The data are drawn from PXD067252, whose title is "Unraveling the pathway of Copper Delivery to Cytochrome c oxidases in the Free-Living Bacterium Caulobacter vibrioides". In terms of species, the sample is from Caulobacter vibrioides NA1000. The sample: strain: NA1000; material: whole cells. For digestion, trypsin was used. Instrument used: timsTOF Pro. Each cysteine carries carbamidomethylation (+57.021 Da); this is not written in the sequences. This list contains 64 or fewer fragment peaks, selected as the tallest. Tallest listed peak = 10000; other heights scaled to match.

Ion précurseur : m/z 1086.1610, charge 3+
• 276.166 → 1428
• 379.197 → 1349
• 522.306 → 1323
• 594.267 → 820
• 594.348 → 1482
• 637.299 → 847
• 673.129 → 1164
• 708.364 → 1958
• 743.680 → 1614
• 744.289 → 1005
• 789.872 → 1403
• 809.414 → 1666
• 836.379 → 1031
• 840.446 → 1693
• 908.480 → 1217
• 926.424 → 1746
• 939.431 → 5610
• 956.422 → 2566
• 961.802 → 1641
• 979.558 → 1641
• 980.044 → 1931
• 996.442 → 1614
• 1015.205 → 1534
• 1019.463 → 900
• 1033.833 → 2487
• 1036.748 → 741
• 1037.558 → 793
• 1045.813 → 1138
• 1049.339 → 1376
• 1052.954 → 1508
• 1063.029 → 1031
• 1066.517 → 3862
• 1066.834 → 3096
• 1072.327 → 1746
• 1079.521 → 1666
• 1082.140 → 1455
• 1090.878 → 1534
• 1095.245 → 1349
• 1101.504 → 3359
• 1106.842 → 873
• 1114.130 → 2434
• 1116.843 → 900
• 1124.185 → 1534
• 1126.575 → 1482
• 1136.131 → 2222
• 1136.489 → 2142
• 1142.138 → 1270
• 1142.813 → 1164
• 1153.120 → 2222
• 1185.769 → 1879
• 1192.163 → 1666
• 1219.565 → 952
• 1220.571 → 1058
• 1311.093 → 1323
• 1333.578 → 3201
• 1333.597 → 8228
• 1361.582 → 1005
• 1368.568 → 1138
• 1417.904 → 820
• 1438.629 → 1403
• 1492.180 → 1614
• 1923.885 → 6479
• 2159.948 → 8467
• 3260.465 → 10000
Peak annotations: 276.166 = y2 | 522.306 = y4 | 708.364 = y6 | 809.414 = y7 | 908.480 = y8 | 1019.463 = b9 | 1052.954 = b20²⁺ | 1219.565 = b11 | 1220.571 = b11 13C | 1311.093 = y25²⁺ | 1333.597 = b12 | 1923.885 = y18
Proposed sequence: GYCVRPASQEANPGM[Oxidation]ELNGGDEVTDAVFTR [probable, 90%]
Formula: C135H210N40O50S2 | Theoretical neutral mass: 3255.4561 Da | Explained intensity: 21% | Bond coverage: 10 of 29 | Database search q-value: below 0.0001 | From protein: Lipoprotein (CCNA_03168, A0A0H3CE45) | Location: 212-241 | Organism: Caulobacter vibrioides | Observed mass: 3255.461 Da